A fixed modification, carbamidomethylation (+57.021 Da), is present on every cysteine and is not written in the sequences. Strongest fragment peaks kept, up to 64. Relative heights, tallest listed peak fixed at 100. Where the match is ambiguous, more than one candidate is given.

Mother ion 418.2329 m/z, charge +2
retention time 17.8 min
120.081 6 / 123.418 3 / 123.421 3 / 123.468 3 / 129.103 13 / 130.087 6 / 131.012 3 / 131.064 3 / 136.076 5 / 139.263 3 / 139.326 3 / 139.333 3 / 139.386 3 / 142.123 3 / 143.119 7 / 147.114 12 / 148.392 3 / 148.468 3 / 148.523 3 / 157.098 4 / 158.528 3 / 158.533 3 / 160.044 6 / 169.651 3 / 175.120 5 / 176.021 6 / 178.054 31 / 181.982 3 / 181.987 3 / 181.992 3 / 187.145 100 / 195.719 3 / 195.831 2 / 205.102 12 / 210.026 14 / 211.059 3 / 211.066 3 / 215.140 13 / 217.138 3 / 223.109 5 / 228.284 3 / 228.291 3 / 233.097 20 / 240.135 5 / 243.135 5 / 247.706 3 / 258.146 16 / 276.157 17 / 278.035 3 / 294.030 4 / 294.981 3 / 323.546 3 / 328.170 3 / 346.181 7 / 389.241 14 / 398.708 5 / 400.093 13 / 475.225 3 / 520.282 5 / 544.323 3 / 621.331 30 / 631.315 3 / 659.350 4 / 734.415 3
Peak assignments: y1-H2O 129.103; y1-NH3 130.087; y1 147.114; a2 187.145; internal TM-CO 205.102; b2 215.140; internal TM 233.097; internal IE 243.135; y2-H2O 258.146; y2 276.157; internal LTM-H2O 328.170; internal LTM 346.181; y3 389.241; internal TMIE 475.225; y4 520.282; y5 621.331; y6 734.415
Proposed sequence: TLTMIEK
Confidence: 99%
Mods: none
Molecular formula: C36H66N8O12S
Share of listed intensity explained: 57%
Organism: Kuenenia stuttgartiensis
Order taken from the database: none

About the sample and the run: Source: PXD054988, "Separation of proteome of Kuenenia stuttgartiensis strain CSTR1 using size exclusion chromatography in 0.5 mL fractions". The origin of the sample is Candidatus Kuenenia stuttgartensis. For digestion, trypsin was used. Fragmentation was carried out by HCD, with Orbitrap Fusion as the instrument.